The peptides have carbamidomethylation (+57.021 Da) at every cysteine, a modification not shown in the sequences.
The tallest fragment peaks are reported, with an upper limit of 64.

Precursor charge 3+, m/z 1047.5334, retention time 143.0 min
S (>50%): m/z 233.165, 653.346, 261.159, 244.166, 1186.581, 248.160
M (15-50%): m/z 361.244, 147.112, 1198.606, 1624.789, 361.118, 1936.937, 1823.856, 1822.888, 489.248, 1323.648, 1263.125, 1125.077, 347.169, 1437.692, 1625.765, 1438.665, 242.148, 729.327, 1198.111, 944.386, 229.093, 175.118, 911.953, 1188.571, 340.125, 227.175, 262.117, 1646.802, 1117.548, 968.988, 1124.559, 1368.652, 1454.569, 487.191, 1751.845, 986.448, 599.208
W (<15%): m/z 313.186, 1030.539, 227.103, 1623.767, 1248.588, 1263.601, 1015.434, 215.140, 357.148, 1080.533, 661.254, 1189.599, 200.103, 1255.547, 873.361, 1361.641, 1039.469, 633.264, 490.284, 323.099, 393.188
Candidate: IFNNQEFAQLLAQSVNHGFETVYELTK (prob. 99%)
Mods: none | Elemental formula: C143H214N36O44 | Monoisotopic mass: 3139.5615 Da | Mass error: +5.4 ppm | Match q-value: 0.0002 | Species: Homo sapiens | Observed mass: 3139.578 Da
Assigned peaks: {"147.11": "y1", "200.10": "int AQ", "215.14": "int LT", "227.18": "int LL", "229.09": "int NN", "233.17": "a2", "242.15": "int QL", "248.16": "y2", "261.16": "b2", "262.12": "int FN", "313.19": "int AQL", "347.17": "int FAQ", "357.15": "int NNQ", "361.24": "y3", "489.25": "b4", "490.28": "y4", "653.35": "y5", "729.33": "b6-NH3", "911.95": "y16++", "968.99": "b17-H2O++", "1080.53": "y19-NH3++", "1124.56": "y20++", "1186.58": "y10", "1188.57": "b10-NH3", "1189.60": "y21-NH3++", "1198.11": "y21++", "1198.61": "y21++ M+1", "1323.65": "y11", "1437.69": "y12", "1438.67": "b25-NH3++", "1623.77": "y14", "1751.85": "y15", "1822.89": "y16", "1936.94": "b17-H2O"}

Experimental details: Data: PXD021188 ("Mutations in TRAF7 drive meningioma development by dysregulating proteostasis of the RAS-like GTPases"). The origin of the sample is Homo sapiens. Peptides were produced with trypsin as the protease. Spectra were acquired on Q Exactive HF.